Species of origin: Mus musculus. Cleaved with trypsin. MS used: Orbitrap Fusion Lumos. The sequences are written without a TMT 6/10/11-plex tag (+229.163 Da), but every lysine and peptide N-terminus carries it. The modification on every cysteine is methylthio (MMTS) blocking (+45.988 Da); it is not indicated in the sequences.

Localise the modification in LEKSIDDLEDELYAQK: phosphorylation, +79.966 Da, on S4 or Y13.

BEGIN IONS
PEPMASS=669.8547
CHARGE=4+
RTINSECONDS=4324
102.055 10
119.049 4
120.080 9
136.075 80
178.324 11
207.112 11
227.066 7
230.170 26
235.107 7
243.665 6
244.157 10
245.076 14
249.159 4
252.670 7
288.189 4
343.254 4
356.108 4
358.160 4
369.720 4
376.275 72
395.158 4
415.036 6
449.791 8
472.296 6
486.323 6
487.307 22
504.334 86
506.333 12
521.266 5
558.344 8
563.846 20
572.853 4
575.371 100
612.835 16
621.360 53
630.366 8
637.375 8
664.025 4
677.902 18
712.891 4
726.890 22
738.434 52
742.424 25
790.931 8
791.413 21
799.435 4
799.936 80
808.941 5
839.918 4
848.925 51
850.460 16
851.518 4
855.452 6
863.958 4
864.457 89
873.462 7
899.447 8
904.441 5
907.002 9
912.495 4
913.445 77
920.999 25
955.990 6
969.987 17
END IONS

Assigned site S4: LEKS(+79.97)IDDLEDELYAQK. Modification at S4 explains y_4 at 738.434, b_10^2 at 848.925 and b_11^2 at 913.445; modification at Y13 does not.

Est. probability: 0.99
Explained peaks: 102.055 [imm(E)], 136.075 [imm(Y)], 207.112 [internal YA-CO], 227.066 [internal ED-H2O], 230.170 [tag ion], 235.107 [internal YA], 244.157 [y_2-NH3^2], 245.076 [internal ED], 252.670 [y_2^2], 288.189 [y_3^2], 343.254 [b_1], 358.160 [internal DLE], 369.720 [y_4^2], 376.275 [y_1], 449.791 [b_4-H3PO4^2], 472.296 [b_2], 486.323 [y_2-H2O], 487.307 [y_2-NH3], 504.334 [y_2], 506.333 [b_5-H3PO4^2], 558.344 [y_3-NH3], 563.846 [b_6-H3PO4^2], 575.371 [y_3], 612.835 [b_6^2], 621.360 [b_7-H3PO4^2], 677.902 [b_8-H3PO4^2], 726.890 [b_8^2], 738.434 [y_4], 742.424 [b_9-H3PO4^2], 791.413 [b_9^2], 799.936 [b_10-H3PO4^2], 839.918 [b_10-H2O^2], 848.925 [b_10^2], 851.518 [y_5], 864.457 [b_11-H3PO4^2], 904.441 [b_11-H2O^2], 913.445 [b_11^2], 920.999 [b_12-H3PO4^2], 969.987 [b_12^2]